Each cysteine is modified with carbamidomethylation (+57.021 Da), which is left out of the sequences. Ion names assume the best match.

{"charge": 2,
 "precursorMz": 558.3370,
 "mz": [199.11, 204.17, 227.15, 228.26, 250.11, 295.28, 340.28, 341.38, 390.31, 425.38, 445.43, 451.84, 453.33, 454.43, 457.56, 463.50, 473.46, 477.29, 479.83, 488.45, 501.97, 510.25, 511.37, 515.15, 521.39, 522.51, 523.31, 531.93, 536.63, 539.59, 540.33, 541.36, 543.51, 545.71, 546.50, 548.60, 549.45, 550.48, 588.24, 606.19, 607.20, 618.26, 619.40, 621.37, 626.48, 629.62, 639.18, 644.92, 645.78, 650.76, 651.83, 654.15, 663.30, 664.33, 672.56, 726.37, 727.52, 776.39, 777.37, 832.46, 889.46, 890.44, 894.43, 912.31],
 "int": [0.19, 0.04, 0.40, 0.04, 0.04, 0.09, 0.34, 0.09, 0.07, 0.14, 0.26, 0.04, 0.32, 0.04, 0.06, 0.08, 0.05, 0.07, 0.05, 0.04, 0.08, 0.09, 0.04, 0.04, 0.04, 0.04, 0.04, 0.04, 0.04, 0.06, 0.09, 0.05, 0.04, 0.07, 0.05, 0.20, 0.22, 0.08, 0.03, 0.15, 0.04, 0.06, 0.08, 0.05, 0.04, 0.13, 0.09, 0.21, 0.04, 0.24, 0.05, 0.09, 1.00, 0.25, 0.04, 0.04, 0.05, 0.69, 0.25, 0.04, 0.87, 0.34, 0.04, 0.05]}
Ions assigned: 204.17: y2 +GK | 390.31: y4 +SV | 477.29: y5 +S | 606.19: y6 +E | 663.30: y7 +G | 776.39: y8 +I | 889.46: y9 +I | 445.43: y9++ | 227.15: b2 +IL | 340.28: b3 +I | 453.33: b4 +I | 510.25: b5 +G | 726.37: b7 +ES | 588.24: y6-H2O | 621.37: b6-H2O | 894.43: b9-H2O | 199.11: a2 | 425.38: a4 | 549.45: precursor-H2O++ | 454.43: b4 M+1 | 511.37: b5 M+1 | 607.20: y6 M+1 | 664.33: y7 M+1 | 777.37: y8 M+1 | 890.44: y9 M+1
Peptide call: ILIIGESSVGK
P(correct): 99%
Modifications: none | Formula: C50H90N12O16 | Calculated monoisotopic mass: 1114.6598 Da | Matched intensity: 69% | Cleavages seen: 7 of 10 | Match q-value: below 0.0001 | Source protein: small monomeric GTPase (CGI_10022399, K1QWE5) | Residues: 12-22 | Organism: Magallana gigas | Neutral mass: 1114.659 Da

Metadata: In terms of species, the sample is from Magallana gigas. Experimental condition: material: gill mitochondria; extract: phosphoprotein-enriched mitochondrial proteins. Protein cleavage by trypsin. Expect fragment mass errors of up to 0.5 m/z.